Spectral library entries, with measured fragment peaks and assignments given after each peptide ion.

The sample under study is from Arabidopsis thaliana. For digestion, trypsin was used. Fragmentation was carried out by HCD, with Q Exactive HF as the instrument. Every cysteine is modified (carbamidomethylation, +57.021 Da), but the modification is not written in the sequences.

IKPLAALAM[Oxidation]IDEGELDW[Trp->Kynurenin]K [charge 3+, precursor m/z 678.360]
120.081 499
129.102 999 y1-H2O
147.113 139 y1
183.150 66
184.071 140
185.056 95
202.082 243
211.144 74
219.080 56
219.149 100
230.077 704
235.108 74
242.186 173 b2
282.181 122 int PLA
310.176 335
320.160 83 y2-NH3
337.187 195 y2
349.151 61
353.218 136 int PLAA
360.118 85
377.145 735
425.203 245
452.214 101 y3
466.303 104 int PLAAL
537.338 93 int PLAALA
538.282 142
565.299 92 y4
594.399 71 b6
684.376 78
707.479 78 b7
751.363 252 y6
765.414 140
778.520 123 b8
862.398 60 y7-H2O
880.435 677
925.555 105 b9
979.510 476
995.431 317 y8
1108.516 178 y9
1126.578 262
Certainty: strong